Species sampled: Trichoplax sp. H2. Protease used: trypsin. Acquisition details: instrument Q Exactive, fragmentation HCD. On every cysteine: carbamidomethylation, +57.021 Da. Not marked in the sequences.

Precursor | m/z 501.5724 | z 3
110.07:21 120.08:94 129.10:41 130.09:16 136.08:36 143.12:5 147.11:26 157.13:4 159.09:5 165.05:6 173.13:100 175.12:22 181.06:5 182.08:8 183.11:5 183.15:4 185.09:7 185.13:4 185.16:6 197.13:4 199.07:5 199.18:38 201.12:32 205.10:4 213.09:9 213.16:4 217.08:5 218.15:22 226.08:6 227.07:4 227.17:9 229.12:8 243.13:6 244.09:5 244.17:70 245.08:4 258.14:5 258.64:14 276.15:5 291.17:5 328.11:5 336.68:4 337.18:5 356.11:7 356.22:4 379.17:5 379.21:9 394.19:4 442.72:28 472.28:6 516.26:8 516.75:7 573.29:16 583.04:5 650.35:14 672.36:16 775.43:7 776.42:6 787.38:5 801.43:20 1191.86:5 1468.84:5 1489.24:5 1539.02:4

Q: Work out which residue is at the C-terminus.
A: Arginine (R)

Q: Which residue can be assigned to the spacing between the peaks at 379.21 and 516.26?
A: gap=137.05; residue=histidine (H); residue mass=137.06

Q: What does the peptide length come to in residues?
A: It contains 13 residues.

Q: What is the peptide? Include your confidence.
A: QDEVFPDVGHFGR
Confidence: near certain

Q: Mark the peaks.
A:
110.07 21 H immonium
120.08 94 F immonium
129.10 41 ?
130.09 16 ?
136.08 36 ?
143.12 5 ?
147.11 26 ?
157.13 4 ?
159.09 5 ?
165.05 6 ?
173.13 100 ?
175.12 22 y1
181.06 5 ?
182.08 8 ?
183.11 5 ?
183.15 4 ?
185.09 7 ?
185.13 4 ?
185.16 6 ?
197.13 4 ?
199.07 5 ?
199.18 38 ?
201.12 32 ?
205.10 4 ?
213.09 9 ?
213.16 4 ?
217.08 5 ?
218.15 22 ?
226.08 6 b2-18
227.07 4 b2-17
227.17 9 ?
229.12 8 ?
243.13 6 ?
244.09 5 b2
244.17 70 ?
245.08 4 ?
258.14 5 ?
258.64 14 y4^2
276.15 5 ?
291.17 5 ?
328.11 5 ?
336.68 4 y6^2
337.18 5 ?
356.11 7 b3-17
356.22 4 ?
379.17 5 ?
379.21 9 y3
394.19 4 y7^2
442.72 28 y8^2
472.28 6 ?
516.26 8 y4
516.75 7 ?
573.29 16 y5
583.04 5 ?
650.35 14 ?
672.36 16 y6
775.43 7 ?
776.42 6 ?
787.38 5 y7
801.43 20 ?
1191.86 5 ?
1468.84 5 ?
1489.24 5 ?
1539.02 4 ?

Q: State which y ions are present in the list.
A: y1, y3, y4, y5, y6, y7 and y8.

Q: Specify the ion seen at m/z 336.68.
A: The ion observed at m/z 336.68 is y6^2. It represents the last 6 residues (VGHFGR), charge 2+.